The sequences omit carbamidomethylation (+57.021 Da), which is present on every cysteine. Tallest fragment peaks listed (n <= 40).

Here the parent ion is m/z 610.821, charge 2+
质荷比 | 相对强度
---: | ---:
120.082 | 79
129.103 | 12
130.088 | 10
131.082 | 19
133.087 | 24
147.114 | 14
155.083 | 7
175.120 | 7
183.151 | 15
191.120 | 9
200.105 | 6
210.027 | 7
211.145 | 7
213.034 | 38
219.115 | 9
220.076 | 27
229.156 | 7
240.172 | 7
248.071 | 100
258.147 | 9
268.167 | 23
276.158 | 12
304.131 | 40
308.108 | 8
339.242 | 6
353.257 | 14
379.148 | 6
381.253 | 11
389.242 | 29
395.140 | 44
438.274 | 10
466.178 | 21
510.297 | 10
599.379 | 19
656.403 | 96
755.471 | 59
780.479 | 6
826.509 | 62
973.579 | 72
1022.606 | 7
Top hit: SCFAVGPIIEK
Certainty: 0.99
Modifications: only the fixed ones
Molecular formula: C55H89N13O16S
Share of listed intensity explained: 78%
Cleavages seen: 8 of 10
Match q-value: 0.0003
Cleavage: one end was not made by the enzyme
Marked peaks: 120.08 -> Imm-F, 129.10 -> y1-H2O, 130.09 -> y1-NH3, 147.11 -> y1, 155.08 -> internal GP, 183.15 -> internal PI-CO, 191.12 -> internal FA-CO, 211.15 -> internal PI, 219.12 -> internal FA, 220.08 -> a2, 248.07 -> b2, 258.15 -> y2-H2O, 268.17 -> internal GPI, 276.16 -> y2, 308.11 -> internal CF, 379.15 -> internal CFA, 381.25 -> internal GPII, 389.24 -> y3, 395.14 -> b3, 466.18 -> b4, 599.38 -> y5, 656.40 -> y6, 755.47 -> y7, 826.51 -> y8, 973.58 -> y9

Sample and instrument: The digest was prepared with trypsin. The spectra come from Orbitrap Exploris 480, and fragmentation was by HCD.